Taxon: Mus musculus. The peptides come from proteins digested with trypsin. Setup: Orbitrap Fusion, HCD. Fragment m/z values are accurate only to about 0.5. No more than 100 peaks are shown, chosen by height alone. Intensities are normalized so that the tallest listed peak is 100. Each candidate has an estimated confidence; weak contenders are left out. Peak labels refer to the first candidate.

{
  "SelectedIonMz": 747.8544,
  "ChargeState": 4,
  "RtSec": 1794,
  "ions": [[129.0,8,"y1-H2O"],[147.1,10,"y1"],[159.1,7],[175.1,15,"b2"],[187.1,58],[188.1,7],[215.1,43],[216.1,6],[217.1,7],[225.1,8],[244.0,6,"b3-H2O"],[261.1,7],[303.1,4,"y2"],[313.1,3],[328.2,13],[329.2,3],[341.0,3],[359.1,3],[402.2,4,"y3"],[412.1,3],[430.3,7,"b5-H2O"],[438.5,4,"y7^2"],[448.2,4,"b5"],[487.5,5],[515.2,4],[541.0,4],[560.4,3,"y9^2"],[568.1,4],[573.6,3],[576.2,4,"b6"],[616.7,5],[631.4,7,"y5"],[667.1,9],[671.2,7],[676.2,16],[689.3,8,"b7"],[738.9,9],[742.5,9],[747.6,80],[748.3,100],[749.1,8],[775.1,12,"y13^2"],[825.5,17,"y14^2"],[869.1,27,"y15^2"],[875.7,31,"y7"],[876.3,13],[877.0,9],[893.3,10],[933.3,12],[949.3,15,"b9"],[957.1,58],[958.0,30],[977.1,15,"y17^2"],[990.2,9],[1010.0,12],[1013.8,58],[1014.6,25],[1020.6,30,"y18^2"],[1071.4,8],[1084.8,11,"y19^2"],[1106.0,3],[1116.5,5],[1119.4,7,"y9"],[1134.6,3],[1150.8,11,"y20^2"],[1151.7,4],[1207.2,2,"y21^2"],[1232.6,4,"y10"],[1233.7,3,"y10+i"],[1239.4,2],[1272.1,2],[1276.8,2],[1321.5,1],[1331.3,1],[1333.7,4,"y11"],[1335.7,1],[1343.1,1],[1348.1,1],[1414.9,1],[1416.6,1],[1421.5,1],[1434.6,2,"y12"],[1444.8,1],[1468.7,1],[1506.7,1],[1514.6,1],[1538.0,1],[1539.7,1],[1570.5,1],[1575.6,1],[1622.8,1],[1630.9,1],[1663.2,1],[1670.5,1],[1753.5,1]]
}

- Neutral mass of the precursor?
  Neutral mass = 4 × (m/z − 1.00728) = 2987.388 Da.

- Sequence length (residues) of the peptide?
  Number of residues: 27.

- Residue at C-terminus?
  It is lysine (K).

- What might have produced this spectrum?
  SSSSVQLMESSESTNTTIEDEDTKVRK, confident

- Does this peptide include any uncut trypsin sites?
  n = 2; after K24 and R26.

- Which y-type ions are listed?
  y1, y2, y3, y5, y7, y9, y10, y11, y12, y13, y14, y15, y17, y18, y19, y20 and y21.

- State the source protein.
  Isoform Alpha KAP of Calcium/calmodulin-dependent protein kinase type II subunit alpha (Camk2a, P11798-2), residues 43 to 69.